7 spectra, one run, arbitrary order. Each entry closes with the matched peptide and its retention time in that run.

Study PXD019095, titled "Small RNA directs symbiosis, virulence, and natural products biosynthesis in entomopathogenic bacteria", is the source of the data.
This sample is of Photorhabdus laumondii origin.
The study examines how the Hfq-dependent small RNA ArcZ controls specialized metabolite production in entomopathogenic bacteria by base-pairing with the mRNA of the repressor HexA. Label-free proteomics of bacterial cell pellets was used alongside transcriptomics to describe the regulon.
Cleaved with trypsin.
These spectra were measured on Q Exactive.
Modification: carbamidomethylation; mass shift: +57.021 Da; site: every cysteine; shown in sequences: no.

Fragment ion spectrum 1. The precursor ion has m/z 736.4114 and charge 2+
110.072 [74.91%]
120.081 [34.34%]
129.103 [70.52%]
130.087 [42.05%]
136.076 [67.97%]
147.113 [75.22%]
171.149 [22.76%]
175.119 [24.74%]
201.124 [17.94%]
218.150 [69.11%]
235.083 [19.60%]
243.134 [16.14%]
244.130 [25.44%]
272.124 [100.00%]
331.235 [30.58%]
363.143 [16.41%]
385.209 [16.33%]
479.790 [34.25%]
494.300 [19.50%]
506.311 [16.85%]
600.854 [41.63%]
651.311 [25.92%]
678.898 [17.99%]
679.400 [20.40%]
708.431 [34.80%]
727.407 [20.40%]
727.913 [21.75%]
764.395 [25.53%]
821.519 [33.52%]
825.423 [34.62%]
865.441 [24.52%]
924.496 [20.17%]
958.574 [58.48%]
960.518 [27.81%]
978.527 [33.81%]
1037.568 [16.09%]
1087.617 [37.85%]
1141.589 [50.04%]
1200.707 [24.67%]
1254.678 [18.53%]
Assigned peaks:
  110.07 immonium H
  129.10 y1-H2O+
  130.09 y1-NH3+
  136.08 immonium Y
  147.11 y1+
  201.12 y2-NH3+
  218.15 y2+
  243.13 LE internal
  244.13 a3+
  272.12 b3+
  331.24 y3+
  385.21 b4+
  479.79 y8++
  494.30 y4+
  600.85 y10++
  651.31 b6+
  678.90 y12++
  679.40 y12++ isotope
  708.43 y6+
  727.41 parent-H2O++
  727.91 parent-H2O++ isotope
  764.40 b7+
  821.52 y7+
  865.44 b8+
  958.57 y8+
  960.52 b9-H2O+
  978.53 b9+
  1087.62 y9+
  1141.59 b10+
  1200.71 y10+
  1254.68 b11+
Suggested sequence: N[Deamidated]GVLEHLTLYLAK
Match probability: 99%
Could also be: -
RT: 63.9 min

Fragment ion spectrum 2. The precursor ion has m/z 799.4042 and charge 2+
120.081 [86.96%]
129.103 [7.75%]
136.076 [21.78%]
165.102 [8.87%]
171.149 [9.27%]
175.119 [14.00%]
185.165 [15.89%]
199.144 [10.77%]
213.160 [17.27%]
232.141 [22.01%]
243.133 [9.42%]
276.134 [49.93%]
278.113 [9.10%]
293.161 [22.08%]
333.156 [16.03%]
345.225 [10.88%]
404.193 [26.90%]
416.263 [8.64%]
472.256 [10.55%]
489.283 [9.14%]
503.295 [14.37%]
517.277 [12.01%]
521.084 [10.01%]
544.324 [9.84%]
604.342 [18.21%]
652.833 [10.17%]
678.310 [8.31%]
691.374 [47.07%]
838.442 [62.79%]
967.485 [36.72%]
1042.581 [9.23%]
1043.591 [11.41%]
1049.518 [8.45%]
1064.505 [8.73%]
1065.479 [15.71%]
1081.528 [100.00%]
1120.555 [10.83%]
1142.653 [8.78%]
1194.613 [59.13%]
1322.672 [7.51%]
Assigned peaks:
  120.08 immonium F
  175.12 y1+
  232.14 y2+
  276.13 b3+
  333.16 GFQ internal
  345.23 y3+
  404.19 b4+
  416.26 y4+
  489.28 a5+
  503.30 y5+
  517.28 b5+
  604.34 y6+
  652.83 y12-H2O++
  691.37 y7+
  838.44 y8+
  967.49 y9+
  1064.51 y10-NH3+
  1081.53 y10+
  1194.61 y11+
  1322.67 y12+
Suggested sequence: AGFQLNEFSTSALGR
Match probability: 99%
Could also be: -
RT: 53.5 min

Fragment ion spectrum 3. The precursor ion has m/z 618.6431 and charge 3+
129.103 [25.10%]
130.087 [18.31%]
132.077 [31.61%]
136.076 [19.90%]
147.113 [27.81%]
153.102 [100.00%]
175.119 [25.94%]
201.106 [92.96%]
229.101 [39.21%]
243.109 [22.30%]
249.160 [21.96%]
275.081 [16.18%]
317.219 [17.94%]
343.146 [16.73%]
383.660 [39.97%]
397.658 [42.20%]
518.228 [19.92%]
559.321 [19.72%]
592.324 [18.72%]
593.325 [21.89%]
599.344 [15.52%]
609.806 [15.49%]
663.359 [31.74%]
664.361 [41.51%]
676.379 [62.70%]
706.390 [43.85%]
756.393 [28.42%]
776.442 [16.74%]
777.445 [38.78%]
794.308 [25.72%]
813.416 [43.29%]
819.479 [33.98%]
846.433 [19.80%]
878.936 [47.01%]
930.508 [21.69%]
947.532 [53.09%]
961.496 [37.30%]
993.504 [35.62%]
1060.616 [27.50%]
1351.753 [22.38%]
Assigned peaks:
  129.10 y1-H2O+
  130.09 y1-NH3+
  147.11 y1+
  201.11 a2+
  229.10 b2+
  243.11 NQ internal
  275.08 NC internal
  317.22 y3+
  343.15 b3+
  397.66 b7++
  518.23 b9++
  559.32 y5+
  599.34 y10++
  676.38 y12++
  706.39 y6+
  756.39 y13++
  794.31 b7+
  813.42 y14++
  819.48 y7+
  878.94 y15++
  930.51 y8-NH3+
  947.53 y8+
  1060.62 y9+
  1351.75 y12+
Suggested sequence: PMNCPGHIQIFNQGLK
Match probability: 99%
Could also be: -
RT: 39.2 min

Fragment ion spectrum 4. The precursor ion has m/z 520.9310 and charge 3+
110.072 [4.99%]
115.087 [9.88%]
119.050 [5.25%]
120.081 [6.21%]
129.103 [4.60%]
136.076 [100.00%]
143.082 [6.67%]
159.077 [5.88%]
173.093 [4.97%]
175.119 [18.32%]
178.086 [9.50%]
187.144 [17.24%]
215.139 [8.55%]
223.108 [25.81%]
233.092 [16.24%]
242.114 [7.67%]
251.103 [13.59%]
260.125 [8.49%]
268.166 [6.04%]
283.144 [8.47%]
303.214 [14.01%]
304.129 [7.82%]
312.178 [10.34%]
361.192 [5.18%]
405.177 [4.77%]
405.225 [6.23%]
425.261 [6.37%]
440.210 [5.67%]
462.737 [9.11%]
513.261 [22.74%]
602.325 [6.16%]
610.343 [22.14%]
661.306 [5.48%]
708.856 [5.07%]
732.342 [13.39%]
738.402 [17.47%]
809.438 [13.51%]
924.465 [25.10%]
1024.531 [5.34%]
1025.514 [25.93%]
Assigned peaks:
  110.07 immonium H
  136.08 immonium Y
  159.08 SA internal
  173.09 AT internal
  175.12 y1+
  187.14 TI-CO internal
  215.14 TI internal
  223.11 a2+
  233.09 b2-H2O+
  242.11 SAT-H2O internal
  251.10 b2+
  260.13 SAT internal
  304.13 b3-H2O+
  312.18 y2+
  361.19 y6-NH3++
  405.18 b4-H2O+
  405.23 y7++
  425.26 y3+
  462.74 y8++
  513.26 y9++
  610.34 y5+
  738.40 y6+
  809.44 y7+
  924.47 y8+
  1025.51 y9+
Suggested sequence: YSATITN[Deamidated]AQGQIHR
Match probability: 99%
Could also be: -
RT: 20.2 min

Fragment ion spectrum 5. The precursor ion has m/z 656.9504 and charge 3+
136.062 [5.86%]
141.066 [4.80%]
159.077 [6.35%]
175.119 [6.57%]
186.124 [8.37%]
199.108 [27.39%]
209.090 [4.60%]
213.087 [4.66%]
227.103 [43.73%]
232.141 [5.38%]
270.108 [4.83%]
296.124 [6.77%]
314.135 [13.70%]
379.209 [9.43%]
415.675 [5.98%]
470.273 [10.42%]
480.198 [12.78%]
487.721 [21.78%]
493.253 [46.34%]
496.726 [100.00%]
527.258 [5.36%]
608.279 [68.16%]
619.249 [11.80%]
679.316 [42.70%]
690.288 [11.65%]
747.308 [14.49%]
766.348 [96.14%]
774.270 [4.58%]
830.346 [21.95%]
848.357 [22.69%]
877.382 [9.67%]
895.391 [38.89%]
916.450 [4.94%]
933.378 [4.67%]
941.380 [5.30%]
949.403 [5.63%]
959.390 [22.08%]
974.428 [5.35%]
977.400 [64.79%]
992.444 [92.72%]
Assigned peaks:
  141.07 GT-H2O internal
  159.08 GT internal
  175.12 y1+
  186.12 b2+
  199.11 EP-CO internal
  209.09 EP-H2O internal
  227.10 EP internal
  232.14 y2+
  296.12 PES-H2O internal
  314.14 PES internal
  379.21 y3+
  415.68 b9-H2O++
  480.20 b10-H2O++
  487.72 y9-H2O++
  493.25 y4+
  496.73 y9++
  608.28 y5+
  619.25 b6+
  679.32 y6+
  690.29 b7+
  747.31 b8+
  766.35 y7+
  830.35 b9-H2O+
  848.36 b9+
  877.38 y8-H2O+
  895.39 y8+
  949.40 a10+
  959.39 b10-H2O+
  974.43 y9-H2O+
  977.40 b10+
  992.44 y9+
Suggested sequence: GKGCTDAGTEPESAN[Deamidated]NFGR
Match probability: 95%
Could also be: -
RT: 15.6 min

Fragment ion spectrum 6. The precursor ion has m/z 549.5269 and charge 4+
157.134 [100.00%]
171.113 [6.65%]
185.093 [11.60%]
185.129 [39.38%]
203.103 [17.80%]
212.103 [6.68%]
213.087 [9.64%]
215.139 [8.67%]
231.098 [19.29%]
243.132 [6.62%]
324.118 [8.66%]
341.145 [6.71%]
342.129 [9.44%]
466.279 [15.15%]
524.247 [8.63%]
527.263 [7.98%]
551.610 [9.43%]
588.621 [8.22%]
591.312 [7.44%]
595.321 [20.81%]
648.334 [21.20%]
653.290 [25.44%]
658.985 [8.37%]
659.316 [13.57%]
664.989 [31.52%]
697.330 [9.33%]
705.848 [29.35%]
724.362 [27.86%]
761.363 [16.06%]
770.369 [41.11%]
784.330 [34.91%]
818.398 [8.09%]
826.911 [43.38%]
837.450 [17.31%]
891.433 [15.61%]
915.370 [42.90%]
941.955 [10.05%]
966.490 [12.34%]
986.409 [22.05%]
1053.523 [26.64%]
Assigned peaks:
  157.13 a2+
  185.13 b2+
  203.10 TE-CO internal
  213.09 TE-H2O internal
  215.14 EL-CO internal
  231.10 TE internal
  243.13 EL internal
  466.28 y3+
  527.26 y8++
  551.61 y13+++
  591.31 y9++
  595.32 y4+
  648.33 y10++
  697.33 y11-NH3++
  705.85 y11++
  724.36 y5+
  761.36 y12-H2O++
  770.37 y12++
  818.40 y13-NH3++
  826.91 y13++
  837.45 y6+
  891.43 y14++
  941.96 y15++
  966.49 y7+
  1053.52 y8+
Suggested sequence: ALQTELEN[Deamidated]NKSELEEYRK
Match probability: 90%
Could also be: ALQTELENN[Deamidated]KSELEEYRK (10%)
The doubt is over which residue is modified.
RT: 27.9 min

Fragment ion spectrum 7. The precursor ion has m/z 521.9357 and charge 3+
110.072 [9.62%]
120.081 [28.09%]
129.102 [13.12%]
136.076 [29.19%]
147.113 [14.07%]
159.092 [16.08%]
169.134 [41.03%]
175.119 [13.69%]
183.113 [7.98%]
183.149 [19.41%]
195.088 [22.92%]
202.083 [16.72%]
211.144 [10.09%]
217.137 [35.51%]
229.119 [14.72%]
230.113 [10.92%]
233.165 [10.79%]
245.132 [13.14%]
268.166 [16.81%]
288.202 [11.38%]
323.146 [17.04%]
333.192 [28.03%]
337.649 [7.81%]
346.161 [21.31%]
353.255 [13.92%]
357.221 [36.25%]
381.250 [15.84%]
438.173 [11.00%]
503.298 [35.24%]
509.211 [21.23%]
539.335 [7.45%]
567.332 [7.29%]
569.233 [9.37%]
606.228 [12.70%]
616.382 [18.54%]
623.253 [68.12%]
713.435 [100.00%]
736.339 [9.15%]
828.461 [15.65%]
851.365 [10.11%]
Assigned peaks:
  110.07 immonium H
  129.10 y1-H2O+
  147.11 y1+
  159.09 immonium W
  183.15 PL-CO internal
  195.09 b2+
  211.14 PL internal
  229.12 LD internal
  268.17 PLG internal
  323.15 b3+
  333.19 y2+
  357.22 y6++
  381.25 PLGL internal
  438.17 b4+
  503.30 y4+
  509.21 b5+
  567.33 PLGLW internal
  606.23 b6-NH3+
  616.38 y5+
  623.25 b6+
  713.44 y6+
  736.34 b7+
  828.46 y7+
  851.37 b8+
Suggested sequence: GHQN[Deamidated]ANLDPLGLWK
Match probability: 95%
Could also be: -
RT: 51.7 min